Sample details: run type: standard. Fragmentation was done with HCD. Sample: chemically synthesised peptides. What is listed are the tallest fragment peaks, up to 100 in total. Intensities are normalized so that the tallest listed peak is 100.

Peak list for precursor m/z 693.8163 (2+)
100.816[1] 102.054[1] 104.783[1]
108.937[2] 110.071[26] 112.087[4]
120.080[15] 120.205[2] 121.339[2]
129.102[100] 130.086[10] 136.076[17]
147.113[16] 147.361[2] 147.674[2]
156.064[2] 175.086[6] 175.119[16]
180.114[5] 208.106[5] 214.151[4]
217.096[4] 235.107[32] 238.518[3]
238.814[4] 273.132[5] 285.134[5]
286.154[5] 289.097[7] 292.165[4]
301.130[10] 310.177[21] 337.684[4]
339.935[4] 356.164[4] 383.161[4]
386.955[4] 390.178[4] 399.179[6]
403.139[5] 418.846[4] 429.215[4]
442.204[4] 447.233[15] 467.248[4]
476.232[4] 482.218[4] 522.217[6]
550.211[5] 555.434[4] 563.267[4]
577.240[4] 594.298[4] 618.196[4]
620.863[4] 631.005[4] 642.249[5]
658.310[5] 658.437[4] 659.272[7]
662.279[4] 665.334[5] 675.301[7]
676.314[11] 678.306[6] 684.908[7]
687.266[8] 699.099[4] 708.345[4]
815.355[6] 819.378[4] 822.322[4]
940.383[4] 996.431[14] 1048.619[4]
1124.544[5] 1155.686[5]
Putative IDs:
#1 DFKC[Carbamidomethyl]QNFHYK | 99%
PTMs: carbamidomethylation on C4
Theoretical neutral mass: 1385.6187 Da
Error: -0.4 ppm
Intensity explained: 53%
Measured neutral mass: 1385.618 Da
Order not shown by the fragments: D1-F2, C4-Q5
Peak identities:
y1-H2O	129.102
a2	235.107
H immonium	110.071
y2	310.177
Y immonium	136.076
y1	147.113
F immonium	120.080
y3	447.233
y7	996.431
y1-NH3	130.086
int. NFH	399.179
y8	1124.544
int. C[Carbamidomethyl]QN	403.139
y2-H2O	292.165
y4	594.298
y6-NH3	819.378
int. QNF	390.178
b7	940.383
y5	708.345